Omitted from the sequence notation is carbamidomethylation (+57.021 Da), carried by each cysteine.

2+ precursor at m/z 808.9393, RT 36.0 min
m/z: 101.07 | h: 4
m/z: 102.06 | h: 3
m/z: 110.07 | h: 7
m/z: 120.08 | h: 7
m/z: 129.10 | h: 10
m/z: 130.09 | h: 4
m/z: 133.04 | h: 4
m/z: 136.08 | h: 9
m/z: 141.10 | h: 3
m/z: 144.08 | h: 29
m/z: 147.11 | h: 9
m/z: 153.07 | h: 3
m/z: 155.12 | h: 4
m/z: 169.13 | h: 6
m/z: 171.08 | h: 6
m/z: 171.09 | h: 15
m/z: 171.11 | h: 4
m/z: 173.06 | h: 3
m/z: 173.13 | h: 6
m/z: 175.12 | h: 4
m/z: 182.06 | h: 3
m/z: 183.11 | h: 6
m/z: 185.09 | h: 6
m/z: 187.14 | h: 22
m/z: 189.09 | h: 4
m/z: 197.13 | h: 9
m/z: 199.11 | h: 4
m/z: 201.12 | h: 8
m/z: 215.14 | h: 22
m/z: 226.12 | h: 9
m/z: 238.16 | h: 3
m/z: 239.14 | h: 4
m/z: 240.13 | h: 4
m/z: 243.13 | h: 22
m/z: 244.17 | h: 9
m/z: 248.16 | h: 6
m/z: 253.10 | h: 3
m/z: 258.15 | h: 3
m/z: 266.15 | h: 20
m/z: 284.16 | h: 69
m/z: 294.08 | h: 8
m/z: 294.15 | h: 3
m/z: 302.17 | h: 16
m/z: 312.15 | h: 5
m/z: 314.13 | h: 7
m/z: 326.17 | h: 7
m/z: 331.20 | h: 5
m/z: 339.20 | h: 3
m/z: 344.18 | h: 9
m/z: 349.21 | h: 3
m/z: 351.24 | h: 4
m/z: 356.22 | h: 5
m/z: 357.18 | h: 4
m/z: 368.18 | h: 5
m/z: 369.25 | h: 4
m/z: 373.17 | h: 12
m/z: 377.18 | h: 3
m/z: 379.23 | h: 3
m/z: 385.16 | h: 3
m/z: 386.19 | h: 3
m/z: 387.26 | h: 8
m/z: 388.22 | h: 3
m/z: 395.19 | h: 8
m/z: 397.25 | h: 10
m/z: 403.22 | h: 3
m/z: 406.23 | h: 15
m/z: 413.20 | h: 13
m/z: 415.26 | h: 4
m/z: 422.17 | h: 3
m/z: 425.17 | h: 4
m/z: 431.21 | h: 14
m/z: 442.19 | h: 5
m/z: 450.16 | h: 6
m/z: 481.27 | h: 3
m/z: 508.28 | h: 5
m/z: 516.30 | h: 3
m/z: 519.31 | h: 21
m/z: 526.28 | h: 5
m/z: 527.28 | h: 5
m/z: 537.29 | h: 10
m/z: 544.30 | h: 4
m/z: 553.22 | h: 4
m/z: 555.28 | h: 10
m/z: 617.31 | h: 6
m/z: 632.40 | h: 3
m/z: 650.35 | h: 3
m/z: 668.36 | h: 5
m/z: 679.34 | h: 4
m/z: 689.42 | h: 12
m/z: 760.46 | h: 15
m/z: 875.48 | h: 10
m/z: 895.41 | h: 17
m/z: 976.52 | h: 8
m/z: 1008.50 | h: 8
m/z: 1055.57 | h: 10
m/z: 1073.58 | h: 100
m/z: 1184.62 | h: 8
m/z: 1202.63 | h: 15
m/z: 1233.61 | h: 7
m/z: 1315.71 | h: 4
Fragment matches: 147.11 = y1 +K, 248.16 = y2 +T, 349.21 = y3 +T, 406.23 = y4 +G, 519.31 = y5 +L, 632.40 = y6 +I, 689.42 = y7 +G, 760.46 = y8 +A, 875.48 = y9 +D, 976.52 = y10 +T, 1073.58 = y11 +P, 537.29 = y11++, 1202.63 = y12 +E, 1315.71 = y13 +L, 201.12 = b2 +LS, 302.17 = b3 +T, 415.26 = b4 +L, 544.30 = b5 +E, 129.10 = y1-H2O, 130.09 = y1-NH3, 331.20 = y3-H2O, 388.22 = y4-H2O, 1055.57 = y11-H2O, 1184.62 = y12-H2O, 183.11 = b2-H2O, 284.16 = b3-H2O, 397.25 = b4-H2O, 526.28 = b5-H2O, 173.13 = a2, 387.26 = a4, 516.30 = a5, 171.08 = int(ST-H2O), 171.11 = int(GI), 187.14 = int(TL-CO), 189.09 = int(ST), 197.13 = int(TL-H2O), 199.11 = int(PT), 215.14 = int(TL), 243.13 = int(LE), 314.13 = int(PTD), 326.17 = int(TLE-H2O), 344.18 = int(TLE), 357.18 = int(DAGI), 431.21 = int(STLE), 442.19 = int(PTDAG), 555.28 = int(PTDAGI), 102.06 = immonium E
Suggested sequence: LSTLEPTDAGILGTTK
ID confidence: 0.99
Could also be: none
Calculated mass: 1615.8669 Da
Precursor error: -1.7 ppm
Share of listed intensity explained: 63%
Bonds covered: 14 of 15

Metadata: Sample source (organism): Homo sapiens. Experimental condition: run type: fraction series; strain: MHCC97H; material: cells; health: hepatocellular carcinoma; method: Q Exactive, data-dependent LC-MS/MS. Which fragmentation method? HCD.